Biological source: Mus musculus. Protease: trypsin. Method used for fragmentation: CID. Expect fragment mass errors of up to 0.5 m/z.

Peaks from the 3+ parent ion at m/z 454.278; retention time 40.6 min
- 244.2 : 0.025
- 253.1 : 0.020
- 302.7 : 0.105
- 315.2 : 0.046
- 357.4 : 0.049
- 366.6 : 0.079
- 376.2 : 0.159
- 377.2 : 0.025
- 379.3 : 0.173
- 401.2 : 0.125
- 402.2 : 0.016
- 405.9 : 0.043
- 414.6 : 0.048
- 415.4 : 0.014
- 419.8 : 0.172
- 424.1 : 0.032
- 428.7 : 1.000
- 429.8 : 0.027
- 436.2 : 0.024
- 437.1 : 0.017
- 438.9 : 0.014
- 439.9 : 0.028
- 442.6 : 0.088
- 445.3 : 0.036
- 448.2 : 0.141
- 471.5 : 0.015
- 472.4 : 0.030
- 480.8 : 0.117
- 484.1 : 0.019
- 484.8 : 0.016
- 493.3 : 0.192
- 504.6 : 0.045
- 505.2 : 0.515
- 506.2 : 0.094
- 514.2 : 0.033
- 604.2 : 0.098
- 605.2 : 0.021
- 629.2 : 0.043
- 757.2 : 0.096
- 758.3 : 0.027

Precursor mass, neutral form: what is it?
Take the m/z, subtract 1.00728, multiply what remains by 3, and you get 1359.812 Da.

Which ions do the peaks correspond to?
376.2	y1 +K(+229.16)
504.6	y2 +Q
302.7	y3++ +V
315.2	b4++
493.3	b7++ +EVQ
377.2	y1 M+1

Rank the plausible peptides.
(+229.16)-ALQSEVQK(+229.16)
How sure: good, 95%
Also possible: none close

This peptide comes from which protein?
Kinectin 1 (Ktn1, F8VQC7), residues 712 to 719.

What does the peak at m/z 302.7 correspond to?
The peak at m/z 302.7 is the ion y3++, which here means the last 3 residues (VQK), charge 2+.